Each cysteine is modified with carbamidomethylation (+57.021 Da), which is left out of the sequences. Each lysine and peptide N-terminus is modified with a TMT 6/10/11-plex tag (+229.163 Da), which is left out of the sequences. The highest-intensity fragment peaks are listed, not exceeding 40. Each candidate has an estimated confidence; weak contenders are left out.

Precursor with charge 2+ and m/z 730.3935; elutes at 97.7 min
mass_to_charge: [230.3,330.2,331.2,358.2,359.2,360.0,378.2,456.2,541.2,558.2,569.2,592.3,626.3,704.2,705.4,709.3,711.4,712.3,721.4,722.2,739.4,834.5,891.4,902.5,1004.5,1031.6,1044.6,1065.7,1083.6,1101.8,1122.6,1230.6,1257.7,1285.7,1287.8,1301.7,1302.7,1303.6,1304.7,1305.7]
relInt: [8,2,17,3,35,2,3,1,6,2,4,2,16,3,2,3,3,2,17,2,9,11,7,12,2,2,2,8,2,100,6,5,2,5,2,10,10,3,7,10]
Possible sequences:
* EPLGIYYGYR | 0.99
Modified residues: only the fixed ones | Theoretical neutral mass: 1458.7710 Da | Mass error: +1.0 ppm | Cleavages seen: 9 of 9 | Precursor neutral mass: 1458.772 Da
Assigned peaks: 558.2 = y_4 | 834.5 = y_6 | 891.4 = y_7 | 1004.5 = y_8 | 1101.8 = y_9 | 359.2 = b_1 | 569.2 = b_3 | 626.3 = b_4 | 739.4 = b_5 | 902.5 = b_6 | 1065.7 = b_7 | 1122.6 = b_8 | 1285.7 = b_9 | 378.2 = y_3-NH3 | 704.2 = y_5-NH3 | 331.2 = a_1 | 711.4 = a_5

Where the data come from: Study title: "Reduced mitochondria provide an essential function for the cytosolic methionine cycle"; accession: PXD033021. The sample material stems from Paratrimastix pyriformis. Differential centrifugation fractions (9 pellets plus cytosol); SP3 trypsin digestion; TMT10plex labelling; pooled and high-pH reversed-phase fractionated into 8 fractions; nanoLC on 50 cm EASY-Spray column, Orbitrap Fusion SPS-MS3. Experimental condition: material: cells; tmt channels: differential centrifugation subcellular fractions (LOPIT). The proteins were cleaved with trypsin. Peptides were fragmented with CID and the spectra were recorded on Orbitrap Fusion. Low-resolution MS/MS; allow 0.5 m/z on fragment masses.